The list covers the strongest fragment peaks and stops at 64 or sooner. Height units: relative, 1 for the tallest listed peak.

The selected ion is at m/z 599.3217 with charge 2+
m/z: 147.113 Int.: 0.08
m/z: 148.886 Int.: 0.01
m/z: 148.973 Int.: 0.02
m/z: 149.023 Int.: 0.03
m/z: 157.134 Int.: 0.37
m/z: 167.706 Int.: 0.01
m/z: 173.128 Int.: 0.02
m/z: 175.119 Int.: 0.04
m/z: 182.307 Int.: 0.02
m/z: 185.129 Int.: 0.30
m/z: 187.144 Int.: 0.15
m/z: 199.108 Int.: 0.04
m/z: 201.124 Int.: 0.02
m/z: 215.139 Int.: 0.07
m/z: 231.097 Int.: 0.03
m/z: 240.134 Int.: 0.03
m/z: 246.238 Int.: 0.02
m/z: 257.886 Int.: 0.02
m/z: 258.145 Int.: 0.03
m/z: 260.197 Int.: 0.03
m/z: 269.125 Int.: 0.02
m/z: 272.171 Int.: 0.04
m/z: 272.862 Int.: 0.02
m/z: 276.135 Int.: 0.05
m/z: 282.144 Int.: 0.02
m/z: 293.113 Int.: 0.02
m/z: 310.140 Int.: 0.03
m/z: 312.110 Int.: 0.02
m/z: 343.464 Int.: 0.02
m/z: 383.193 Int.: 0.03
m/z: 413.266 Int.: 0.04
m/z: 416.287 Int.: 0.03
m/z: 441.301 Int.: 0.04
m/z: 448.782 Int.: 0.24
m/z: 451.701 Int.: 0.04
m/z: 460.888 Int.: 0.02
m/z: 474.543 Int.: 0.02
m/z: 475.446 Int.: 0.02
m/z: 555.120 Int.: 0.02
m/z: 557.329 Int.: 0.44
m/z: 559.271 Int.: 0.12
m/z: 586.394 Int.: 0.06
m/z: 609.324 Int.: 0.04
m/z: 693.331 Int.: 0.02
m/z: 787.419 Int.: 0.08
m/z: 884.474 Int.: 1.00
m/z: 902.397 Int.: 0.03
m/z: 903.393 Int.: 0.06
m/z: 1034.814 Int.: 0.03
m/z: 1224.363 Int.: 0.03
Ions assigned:
147.113	y1
557.329	y5
787.419	y7
884.474	y8
185.129	b2
258.145	y2-H2O
157.134	a2
199.108	internal PT
231.097	internal TE
609.324	internal PTEPAL
Assignment: ALEPTEPALEK (prob. 99%)
Molecular formula: C53H88N12O19 | Error: -0.0 ppm | Share of listed intensity explained: 60% | Bond coverage: 5 of 10 | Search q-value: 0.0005 | Source protein: Zinc finger protein 217 (Zfp217, Q3U0X6) | Observed mass: 1196.629 Da | Order not fixed by the main ion series: A1-L2, T5-E6, P7-E10

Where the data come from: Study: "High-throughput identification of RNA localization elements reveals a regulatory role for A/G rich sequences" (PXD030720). Organism: Mus musculus. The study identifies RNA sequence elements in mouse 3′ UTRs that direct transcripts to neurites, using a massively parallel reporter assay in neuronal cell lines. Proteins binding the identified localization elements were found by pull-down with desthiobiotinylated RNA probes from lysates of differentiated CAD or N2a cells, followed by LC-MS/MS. Sample details: material: RNA pull-down eluate from differentiated neuronal cell lysate; extract: desthiobiotinylated RNA affinity purification. Enzyme: trypsin. Instrument used: Q Exactive HF. Fragment peaks have been charge-reduced to 1+ wherever their charge could be determined.